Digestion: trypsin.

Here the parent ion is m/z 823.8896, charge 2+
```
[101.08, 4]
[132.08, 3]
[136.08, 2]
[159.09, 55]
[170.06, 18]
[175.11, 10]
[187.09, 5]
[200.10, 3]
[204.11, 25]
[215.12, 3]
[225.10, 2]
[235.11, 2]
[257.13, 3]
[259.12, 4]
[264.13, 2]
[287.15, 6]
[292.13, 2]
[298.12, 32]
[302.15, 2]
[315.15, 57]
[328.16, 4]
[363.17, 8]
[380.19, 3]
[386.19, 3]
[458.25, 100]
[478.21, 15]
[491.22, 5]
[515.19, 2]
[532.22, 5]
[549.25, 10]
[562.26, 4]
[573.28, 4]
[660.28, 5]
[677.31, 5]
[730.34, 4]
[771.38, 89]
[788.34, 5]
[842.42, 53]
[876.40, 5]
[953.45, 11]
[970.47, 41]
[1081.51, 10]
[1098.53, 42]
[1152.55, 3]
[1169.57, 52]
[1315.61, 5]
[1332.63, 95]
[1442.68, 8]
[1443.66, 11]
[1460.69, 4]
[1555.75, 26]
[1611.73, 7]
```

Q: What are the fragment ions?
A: 458.25 is y3 +PWR, 573.28 is y4 +D, 771.38 is y6 +PT, 842.42 is y7 +A, 970.47 is y8 +Q, 1098.53 is y9 +Q, 1169.57 is y10 +A, 1332.63 is y11 +Y, 1460.69 is y12 +Q, 315.15 is b2 +WQ, 478.21 is b3 +Y, 549.25 is b4 +A, 677.31 is b5 +Q, 876.40 is b7 +QA, 953.45 is y8-NH3, 1081.51 is y9-NH3, 1152.55 is y10-NH3, 1315.61 is y11-NH3, 1442.68 is y12-H2O, 1443.66 is y12-NH3, 298.12 is b2-NH3, 532.22 is b4-NH3, 660.28 is b5-NH3, 788.34 is b6-NH3, 287.15 is a2, 200.10 is AQ internal, 235.11 is YA internal, 257.13 is QQ internal, 264.13 is QY-CO internal, 292.13 is QY internal, 328.16 is AQQ internal, 363.17 is QYA internal, 491.22 is QYAQ internal, 136.08 is imm Y, 159.09 is imm W

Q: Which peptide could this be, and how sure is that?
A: WQYAQQAPTDPWR
P(correct): 99%

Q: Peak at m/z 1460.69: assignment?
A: The peak at m/z 1460.69 is y12: the last 12 residues (QYAQQAPTDPWR), charge 1+.